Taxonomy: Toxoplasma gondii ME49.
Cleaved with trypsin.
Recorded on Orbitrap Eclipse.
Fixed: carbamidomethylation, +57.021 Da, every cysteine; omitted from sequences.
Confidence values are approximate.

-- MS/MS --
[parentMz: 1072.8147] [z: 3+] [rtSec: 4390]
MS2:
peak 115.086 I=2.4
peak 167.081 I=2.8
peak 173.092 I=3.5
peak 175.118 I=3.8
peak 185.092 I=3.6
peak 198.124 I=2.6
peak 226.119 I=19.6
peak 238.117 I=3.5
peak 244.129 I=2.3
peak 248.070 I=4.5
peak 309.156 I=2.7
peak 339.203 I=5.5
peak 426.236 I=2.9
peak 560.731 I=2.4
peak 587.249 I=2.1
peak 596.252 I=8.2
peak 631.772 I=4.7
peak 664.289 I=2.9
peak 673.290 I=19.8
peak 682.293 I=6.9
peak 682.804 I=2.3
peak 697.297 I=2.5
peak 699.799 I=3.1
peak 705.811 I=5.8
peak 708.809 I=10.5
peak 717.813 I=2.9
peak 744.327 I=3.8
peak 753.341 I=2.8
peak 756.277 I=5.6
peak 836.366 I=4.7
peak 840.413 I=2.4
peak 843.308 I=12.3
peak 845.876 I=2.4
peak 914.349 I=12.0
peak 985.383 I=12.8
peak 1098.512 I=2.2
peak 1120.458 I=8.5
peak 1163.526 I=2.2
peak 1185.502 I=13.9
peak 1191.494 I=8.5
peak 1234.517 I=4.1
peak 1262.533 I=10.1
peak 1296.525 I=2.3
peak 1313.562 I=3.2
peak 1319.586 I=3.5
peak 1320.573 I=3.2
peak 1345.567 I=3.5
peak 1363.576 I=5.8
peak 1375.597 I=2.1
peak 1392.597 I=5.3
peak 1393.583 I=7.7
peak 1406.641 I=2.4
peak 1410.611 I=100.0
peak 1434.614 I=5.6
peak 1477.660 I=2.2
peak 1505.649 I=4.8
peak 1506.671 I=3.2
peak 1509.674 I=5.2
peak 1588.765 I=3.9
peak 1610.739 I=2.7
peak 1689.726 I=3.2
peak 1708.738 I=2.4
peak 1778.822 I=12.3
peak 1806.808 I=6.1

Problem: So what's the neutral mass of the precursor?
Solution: First m/z − 1.00728, then × 3: 3215.422 Da.

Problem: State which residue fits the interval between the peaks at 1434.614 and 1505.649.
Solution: With a residue mass of 71.037, alanine (A) matches the gap of 71.035.

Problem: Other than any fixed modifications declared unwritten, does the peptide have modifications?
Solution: No.

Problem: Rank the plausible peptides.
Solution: SCEESLREEAATAATTVPQLSAASSSCCSR 0.99

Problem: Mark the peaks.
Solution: [(173.092, "int. AT"), (175.118, "y1"), (198.124, "int. PQ-CO"), (226.119, "int. PQ"), (244.129, "int. AAT"), (248.070, "b2"), (339.203, "int. PQL"), (426.236, "int. TVPQ"), (560.731, "b9(2+)"), (587.249, "b10-H2O(2+)"), (596.252, "b10(2+)"), (631.772, "b11(2+)"), (673.290, "b12-H2O(2+)"), (682.293, "b12(2+)"), (697.297, "y13-NH3(2+)"), (705.811, "y13(2+)"), (708.809, "b13-H2O(2+)"), (717.813, "b13(2+)"), (744.327, "b14-H2O(2+)"), (753.341, "b14(2+)"), (756.277, "y6"), (843.308, "y7"), (845.876, "b16-NH3(2+)"), (914.349, "y8"), (985.383, "y9"), (1120.458, "b9"), (1185.502, "y11"), (1191.494, "b10"), (1262.533, "b11"), (1296.525, "y12-NH3"), (1313.562, "y12"), (1345.567, "b12-H2O"), (1363.576, "b12"), (1392.597, "y13-H2O"), (1393.583, "y13-NH3"), (1410.611, "y13"), (1434.614, "b13"), (1477.660, "a14"), (1505.649, "b14"), (1509.674, "y14"), (1610.739, "y15"), (1689.726, "b16-H2O"), (1778.822, "a17"), (1806.808, "b17")]

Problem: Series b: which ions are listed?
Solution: b2, b9, b10, b11, b12, b13, b14 and b17.